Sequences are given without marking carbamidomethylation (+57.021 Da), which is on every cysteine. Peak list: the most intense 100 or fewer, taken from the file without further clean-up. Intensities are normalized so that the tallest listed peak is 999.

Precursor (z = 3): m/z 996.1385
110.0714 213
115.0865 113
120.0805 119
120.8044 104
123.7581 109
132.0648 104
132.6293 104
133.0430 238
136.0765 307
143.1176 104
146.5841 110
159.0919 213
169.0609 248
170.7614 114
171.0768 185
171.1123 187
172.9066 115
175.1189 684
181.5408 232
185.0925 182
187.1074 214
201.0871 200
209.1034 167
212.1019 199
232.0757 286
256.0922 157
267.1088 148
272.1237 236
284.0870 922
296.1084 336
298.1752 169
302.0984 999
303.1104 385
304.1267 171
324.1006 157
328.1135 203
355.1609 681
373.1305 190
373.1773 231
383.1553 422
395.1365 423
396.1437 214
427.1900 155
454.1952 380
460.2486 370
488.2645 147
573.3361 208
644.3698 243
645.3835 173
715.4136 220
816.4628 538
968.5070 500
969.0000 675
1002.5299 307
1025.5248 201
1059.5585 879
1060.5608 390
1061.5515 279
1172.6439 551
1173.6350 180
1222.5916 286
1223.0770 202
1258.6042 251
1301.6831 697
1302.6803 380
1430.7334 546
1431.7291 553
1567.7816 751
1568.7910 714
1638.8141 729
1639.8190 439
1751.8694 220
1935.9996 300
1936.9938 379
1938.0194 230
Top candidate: EGDVAACYANPSLAHEELGWTAALGLDR
Assignment confidence: 0.99
Calculated mass: 2985.3927 Da
Precursor mass error: +0.3 ppm
Intensity explained: 78%
Bonds covered: 17 of 27
Taxon: Mus musculus
Neutral mass: 2985.394 Da
Order not shown by the fragments: E1-D3, V4-A6, C7-A9, P11-L13, G25-D27
What each peak is:
* 175.12 = y1
* 460.25 = y4
* 573.34 = y5
* 644.37 = y6
* 715.41 = y7
* 816.46 = y8
* 1002.53 = y9
* 1059.56 = y10
* 1172.64 = y11
* 1301.68 = y12
* 1430.73 = y13
* 1567.78 = y14
* 1638.81 = y15
* 1936.00 = y18
* 968.51 = y18 2+
* 1025.52 = y19 2+
* 1222.59 = y22 2+
* 302.10 = b3
* 169.06 = b2-H2O
* 284.09 = b3-H2O
* 383.16 = b4-H2O
* 454.20 = b5-H2O
* 143.12 = int VA-CO
* 171.11 = int VA
* 185.09 = int PS
* 209.10 = int AH
* 212.10 = int NP
* 232.08 = int AC
* 267.11 = int HE
* 272.12 = int GDV
* 296.11 = int CY-CO
* 298.18 = int PSL
* 303.11 = int AAC
* 324.10 = int CY
* 395.14 = int ACY
* 110.07 = imm. H
* 133.04 = imm. C(cam)
* 136.08 = imm. Y
* 159.09 = imm. W
* 396.14 = int ACY isotope
* 969.00 = y18 2+ isotope
* 1060.56 = y10 isotope
* 1302.68 = y12 isotope
* 1431.73 = y13 isotope
* 1568.79 = y14 isotope
* 1639.82 = y15 isotope
* 1936.99 = y18 isotope

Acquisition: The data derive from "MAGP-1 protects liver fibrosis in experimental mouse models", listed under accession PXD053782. The analysed material came from Mus musculus. Protease used: trypsin. Instrument and fragmentation method: LTQ Orbitrap Elite, HCD.